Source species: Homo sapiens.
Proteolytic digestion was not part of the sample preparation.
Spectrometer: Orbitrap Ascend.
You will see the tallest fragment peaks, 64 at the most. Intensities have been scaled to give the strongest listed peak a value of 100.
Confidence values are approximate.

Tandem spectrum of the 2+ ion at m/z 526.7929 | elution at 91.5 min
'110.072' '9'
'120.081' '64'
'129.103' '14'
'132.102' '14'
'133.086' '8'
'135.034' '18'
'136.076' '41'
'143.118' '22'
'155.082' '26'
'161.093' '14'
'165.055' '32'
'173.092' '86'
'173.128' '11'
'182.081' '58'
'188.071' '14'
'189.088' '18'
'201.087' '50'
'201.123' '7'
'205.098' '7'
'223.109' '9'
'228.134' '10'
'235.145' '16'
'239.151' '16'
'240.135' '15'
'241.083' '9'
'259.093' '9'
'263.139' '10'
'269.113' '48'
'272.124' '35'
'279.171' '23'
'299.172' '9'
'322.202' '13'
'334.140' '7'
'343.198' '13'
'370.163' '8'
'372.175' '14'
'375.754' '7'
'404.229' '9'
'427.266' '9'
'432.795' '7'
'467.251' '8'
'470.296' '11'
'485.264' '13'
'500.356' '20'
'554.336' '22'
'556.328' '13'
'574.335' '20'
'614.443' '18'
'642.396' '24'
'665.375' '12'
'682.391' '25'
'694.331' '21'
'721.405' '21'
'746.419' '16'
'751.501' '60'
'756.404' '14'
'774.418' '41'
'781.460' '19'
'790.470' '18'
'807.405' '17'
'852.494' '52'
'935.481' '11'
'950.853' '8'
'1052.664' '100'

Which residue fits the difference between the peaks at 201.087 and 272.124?
Gap: 71.037 | Match: alanine (A) | Residue mass: 71.037

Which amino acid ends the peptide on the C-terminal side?
Leucine or isoleucine, symbol L/I.

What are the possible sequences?
1. AEAVQKFFL [99%]

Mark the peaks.
120.081 -> Imm-F | 132.102 -> y1 | 173.092 -> a2 | 201.087 -> b2 | 272.124 -> b3 | 279.171 -> y2 | 299.172 -> int. AVQ | 404.229 -> int. QKF | 427.266 -> int. AVQK | 554.336 -> y4 | 665.375 -> y5-NH3 | 682.391 -> y5 | 746.419 -> a7 | 756.404 -> b7-H2O | 774.418 -> b7 | 781.460 -> y6 | 852.494 -> y7

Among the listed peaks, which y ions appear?
y1, y2, y4, y5, y6 and y7.

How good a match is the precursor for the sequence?
The error is +1.0 ppm, given a calculated m/z of 526.7924.

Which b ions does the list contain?
b2, b3 and b7.